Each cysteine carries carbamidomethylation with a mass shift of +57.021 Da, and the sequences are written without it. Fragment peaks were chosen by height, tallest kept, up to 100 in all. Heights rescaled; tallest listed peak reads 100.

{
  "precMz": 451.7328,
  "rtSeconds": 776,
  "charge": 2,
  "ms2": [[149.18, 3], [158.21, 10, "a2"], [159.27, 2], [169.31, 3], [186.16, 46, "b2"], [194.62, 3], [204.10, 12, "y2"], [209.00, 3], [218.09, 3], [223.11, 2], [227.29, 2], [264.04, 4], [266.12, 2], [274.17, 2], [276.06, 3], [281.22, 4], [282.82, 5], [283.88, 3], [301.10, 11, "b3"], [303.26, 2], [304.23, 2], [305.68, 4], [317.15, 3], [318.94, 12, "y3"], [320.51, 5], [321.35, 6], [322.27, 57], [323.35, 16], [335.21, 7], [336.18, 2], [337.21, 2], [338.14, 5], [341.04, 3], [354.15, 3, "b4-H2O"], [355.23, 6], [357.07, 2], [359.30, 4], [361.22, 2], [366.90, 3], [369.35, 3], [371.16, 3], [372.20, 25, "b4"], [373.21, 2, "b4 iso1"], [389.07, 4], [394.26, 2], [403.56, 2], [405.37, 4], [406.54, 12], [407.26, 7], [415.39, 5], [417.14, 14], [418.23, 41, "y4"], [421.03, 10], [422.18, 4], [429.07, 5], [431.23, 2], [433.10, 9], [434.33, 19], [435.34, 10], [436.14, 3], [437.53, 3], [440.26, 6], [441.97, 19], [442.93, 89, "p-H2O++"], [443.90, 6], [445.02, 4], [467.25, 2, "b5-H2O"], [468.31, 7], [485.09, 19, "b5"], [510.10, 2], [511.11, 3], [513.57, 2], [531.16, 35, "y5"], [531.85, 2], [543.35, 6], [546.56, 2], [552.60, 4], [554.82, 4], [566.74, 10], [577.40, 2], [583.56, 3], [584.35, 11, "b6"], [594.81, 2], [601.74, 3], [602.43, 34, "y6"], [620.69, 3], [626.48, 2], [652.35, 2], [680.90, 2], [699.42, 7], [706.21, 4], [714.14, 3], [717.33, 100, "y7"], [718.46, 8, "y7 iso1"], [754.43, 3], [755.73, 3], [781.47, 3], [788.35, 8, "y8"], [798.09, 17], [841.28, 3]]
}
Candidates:
1. NADAIVN[+0.9840]GK, 99%
Calculated mass: 901.4505 Da
Mass error: +0.6 ppm
Explained intensity: 52%
Protein: Oligopeptide ABC transporter, substrate binding protein (oppA, F9UN51)
Protein's organism: Lactiplantibacillus plantarum
Observed mass: 901.451 Da
Order not shown by the fragments: G8-K9

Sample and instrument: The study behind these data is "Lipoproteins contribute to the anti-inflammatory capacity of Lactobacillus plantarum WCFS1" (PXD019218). Origin (species): Lactiplantibacillus plantarum WCFS1. Lactobacillus plantarum WCFS1 wild type and its lgt (prolipoprotein diacylglyceryl transferase) deletion mutant were compared by proteomics of culture supernatant proteins. The aim was to see how loss of lipoprotein acylation changes the secreted proteins, including release of lipoproteins. Sample conditions: strain: WCFS1; material: culture supernatant proteins; medium: chemically defined medium; extract: TCA precipitation, SDS-PAGE gel slices; genotype: lgt deletion mutant; fraction: gel slice 1. Proteolytic enzyme: trypsin. For these measurements the instrument was LTQ Orbitrap and fragmentation was done by CID. Expect fragment mass errors of up to 0.5 m/z.